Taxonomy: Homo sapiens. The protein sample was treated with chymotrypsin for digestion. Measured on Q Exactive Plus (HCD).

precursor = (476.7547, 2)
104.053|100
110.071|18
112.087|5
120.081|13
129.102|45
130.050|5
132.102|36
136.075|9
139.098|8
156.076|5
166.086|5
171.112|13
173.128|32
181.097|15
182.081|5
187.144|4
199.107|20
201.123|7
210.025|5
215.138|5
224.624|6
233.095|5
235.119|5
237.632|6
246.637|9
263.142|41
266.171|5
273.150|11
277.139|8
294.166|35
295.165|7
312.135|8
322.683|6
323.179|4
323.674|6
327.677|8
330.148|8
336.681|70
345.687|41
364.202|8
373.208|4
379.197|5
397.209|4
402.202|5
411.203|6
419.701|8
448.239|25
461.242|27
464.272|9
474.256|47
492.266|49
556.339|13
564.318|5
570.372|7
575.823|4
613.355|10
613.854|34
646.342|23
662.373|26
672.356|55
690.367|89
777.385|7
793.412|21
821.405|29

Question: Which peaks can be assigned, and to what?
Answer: immonium M at 104.053; immonium H at 110.071; immonium R-NH3 at 112.087; y1 at 132.102; int PT-CO at 171.112; int PT-H2O at 181.097; int PT at 199.107; int TM at 233.095; int HP at 235.119; b4-H2O(2+) at 237.632; b4(2+) at 246.637; y2 at 263.142; a2 at 266.171; b2-NH3 at 277.139; b2 at 294.166; b5(2+) at 295.165; int PTM-H2O at 312.135; int PTM at 330.148; b6-H2O(2+) at 336.681; b6(2+) at 345.687; b3-H2O at 373.208; int PTPT at 397.209; b7-H2O(2+) at 402.202; b7(2+) at 411.203; y4 at 461.242; a4 at 464.272; b4-H2O at 474.256; b4 at 492.266; a6 at 662.373; b6-H2O at 672.356; b6 at 690.367; a7 at 793.412; b7 at 821.405

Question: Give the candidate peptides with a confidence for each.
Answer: RHPTPTML
Confidence in the match: 99%